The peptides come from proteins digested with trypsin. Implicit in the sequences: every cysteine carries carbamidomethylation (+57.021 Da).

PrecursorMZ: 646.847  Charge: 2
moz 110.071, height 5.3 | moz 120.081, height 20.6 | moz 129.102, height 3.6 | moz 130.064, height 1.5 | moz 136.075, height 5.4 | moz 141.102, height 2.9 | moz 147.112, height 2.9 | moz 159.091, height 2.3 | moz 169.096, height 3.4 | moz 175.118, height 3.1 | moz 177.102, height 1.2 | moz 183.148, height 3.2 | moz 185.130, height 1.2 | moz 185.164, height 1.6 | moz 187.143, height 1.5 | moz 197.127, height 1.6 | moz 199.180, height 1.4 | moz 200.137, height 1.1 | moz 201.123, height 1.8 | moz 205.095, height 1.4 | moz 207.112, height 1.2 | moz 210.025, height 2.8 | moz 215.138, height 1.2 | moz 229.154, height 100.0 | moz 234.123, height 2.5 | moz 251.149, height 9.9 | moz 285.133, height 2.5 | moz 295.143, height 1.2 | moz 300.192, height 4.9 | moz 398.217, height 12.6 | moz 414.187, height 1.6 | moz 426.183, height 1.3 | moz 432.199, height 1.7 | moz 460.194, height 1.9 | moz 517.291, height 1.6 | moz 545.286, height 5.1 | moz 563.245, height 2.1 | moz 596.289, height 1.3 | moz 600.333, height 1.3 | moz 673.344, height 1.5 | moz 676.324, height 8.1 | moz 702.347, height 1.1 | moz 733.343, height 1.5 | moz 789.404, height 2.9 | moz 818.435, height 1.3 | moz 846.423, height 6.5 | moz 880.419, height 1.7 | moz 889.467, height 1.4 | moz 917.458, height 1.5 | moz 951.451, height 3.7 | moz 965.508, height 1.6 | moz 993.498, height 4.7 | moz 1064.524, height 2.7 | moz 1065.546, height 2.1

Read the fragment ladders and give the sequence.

The neutral mass of the precursor (m/z 646.847, 2+) is 1291.679 Da.

Beginning at a proton (1.007), read the b ions from the N-terminus:
b2 251.149: +250.142 = a gap that could be H + L/I
b3 398.217: +147.068 = F
b4 545.286: +147.069 = F
b5 676.324: +131.038 = M
b6 789.404: +113.080 = L/I
b7 846.423: +57.019 = G
b8 993.498: +147.075 = F
b9 1064.524: +71.026 = A
(MH+ - H2O) less the final b ion: 210.15 = a gap that could be L/I + P

These singly charged ions give only part of the sequence: [gap 250.142]FFMLGFA[gap 210.15]. L is written for L/I.

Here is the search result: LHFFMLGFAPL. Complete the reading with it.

The gap of 250.142 is LH, calculated 250.143.
The gap of 210.15 is PL, calculated 210.137.
Calculated mass 1291.679 Da; observed 1291.679 Da.

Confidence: almost certain, 99%
Fragment annotation:
- 110.071: imm H
- 120.081: imm F
- 141.102: int AP-CO
- 169.096: int AP
- 177.102: int GF-CO
- 205.095: int GF
- 229.154: y2
- 251.149: b2
- 285.133: int HF
- 295.143: int FF
- 300.192: y3
- 398.217: b3
- 426.183: int FFM
- 432.199: int HFF
- 517.291: a4
- 545.286: b4
- 563.245: int HFFM
- 676.324: b5
- 789.404: b6
- 818.435: a7
- 846.423: b7
- 965.508: a8
- 993.498: b8
- 1064.524: b9